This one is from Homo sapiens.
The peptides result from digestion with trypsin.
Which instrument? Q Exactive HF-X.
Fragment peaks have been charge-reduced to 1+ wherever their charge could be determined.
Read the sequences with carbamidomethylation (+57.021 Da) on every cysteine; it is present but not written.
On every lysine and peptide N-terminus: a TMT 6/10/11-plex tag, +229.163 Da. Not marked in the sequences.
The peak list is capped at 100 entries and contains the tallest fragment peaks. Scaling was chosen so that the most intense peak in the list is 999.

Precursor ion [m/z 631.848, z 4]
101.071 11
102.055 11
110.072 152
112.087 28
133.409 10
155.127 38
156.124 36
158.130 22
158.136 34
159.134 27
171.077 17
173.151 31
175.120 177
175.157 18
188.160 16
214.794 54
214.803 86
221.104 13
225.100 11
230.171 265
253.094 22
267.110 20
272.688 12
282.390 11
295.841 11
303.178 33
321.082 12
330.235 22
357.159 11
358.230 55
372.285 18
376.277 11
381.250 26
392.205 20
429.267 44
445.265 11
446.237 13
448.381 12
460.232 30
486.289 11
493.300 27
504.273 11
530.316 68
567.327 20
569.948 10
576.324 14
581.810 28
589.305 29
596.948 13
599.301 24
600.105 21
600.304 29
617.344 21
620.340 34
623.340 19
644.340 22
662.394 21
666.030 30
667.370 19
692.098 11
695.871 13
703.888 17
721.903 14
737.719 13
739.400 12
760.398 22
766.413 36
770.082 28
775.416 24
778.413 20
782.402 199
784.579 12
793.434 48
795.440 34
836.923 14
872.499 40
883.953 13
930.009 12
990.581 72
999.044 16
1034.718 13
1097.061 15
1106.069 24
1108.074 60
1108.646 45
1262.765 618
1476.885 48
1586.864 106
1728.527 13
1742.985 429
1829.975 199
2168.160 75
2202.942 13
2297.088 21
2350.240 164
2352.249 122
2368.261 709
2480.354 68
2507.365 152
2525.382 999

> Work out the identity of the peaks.
175.120,y1
445.265,y5^2
990.581,y6
1476.885,y8
1742.985,y10
358.230,b1
429.267,b2
530.316,b3
667.370,b4
782.402,b5
460.232,b6^2
2350.240,b14
872.499,y5-17
330.235,a1
739.400,int DHEK
101.071,imm. Q
102.055,imm. E
110.072,imm. H
112.087,imm. R-17
230.171,tag ion

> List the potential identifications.
  QATHDHEKETEVKER: 0.99